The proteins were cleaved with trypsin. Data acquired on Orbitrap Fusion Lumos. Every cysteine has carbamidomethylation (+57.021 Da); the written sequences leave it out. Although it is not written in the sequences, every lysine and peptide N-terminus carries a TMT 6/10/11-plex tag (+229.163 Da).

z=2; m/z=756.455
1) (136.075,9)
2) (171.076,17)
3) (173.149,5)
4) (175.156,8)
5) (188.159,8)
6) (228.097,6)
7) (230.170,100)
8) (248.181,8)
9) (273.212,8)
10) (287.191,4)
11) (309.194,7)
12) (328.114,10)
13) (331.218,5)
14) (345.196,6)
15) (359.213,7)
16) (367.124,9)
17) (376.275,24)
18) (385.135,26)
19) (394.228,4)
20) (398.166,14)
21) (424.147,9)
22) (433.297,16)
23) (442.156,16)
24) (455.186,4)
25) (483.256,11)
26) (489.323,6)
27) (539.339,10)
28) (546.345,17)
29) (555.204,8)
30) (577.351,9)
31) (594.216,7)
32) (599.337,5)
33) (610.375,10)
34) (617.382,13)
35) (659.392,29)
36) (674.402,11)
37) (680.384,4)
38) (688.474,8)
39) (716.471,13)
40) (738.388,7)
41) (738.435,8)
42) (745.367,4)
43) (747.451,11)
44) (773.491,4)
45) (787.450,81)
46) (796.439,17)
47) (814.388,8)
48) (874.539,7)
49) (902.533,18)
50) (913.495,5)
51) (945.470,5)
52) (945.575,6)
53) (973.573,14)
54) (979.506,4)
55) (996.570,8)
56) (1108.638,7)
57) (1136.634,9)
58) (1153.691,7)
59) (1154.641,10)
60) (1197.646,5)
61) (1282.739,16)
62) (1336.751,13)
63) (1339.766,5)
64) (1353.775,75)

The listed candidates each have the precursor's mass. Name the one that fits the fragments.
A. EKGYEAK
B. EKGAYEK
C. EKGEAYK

Choice C, EKGEAYK. b and y ions with a match: 8 for A, 8 for B and 12 for C.

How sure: 99%
Peak annotations:
  136.075 imm(Y)
  230.170 intact tag
  331.218 a1
  359.213 b1
  376.275 y1
  539.339 y2
  577.351 y6^2
  610.375 y3
  688.474 a2
  716.471 b2
  747.451 precursor-H2O^2
  773.491 b3
  796.439 y5
  874.539 a4
  902.533 b4
  945.575 a5
  973.573 b5
  1108.638 a6
  1136.634 b6
  1153.691 y6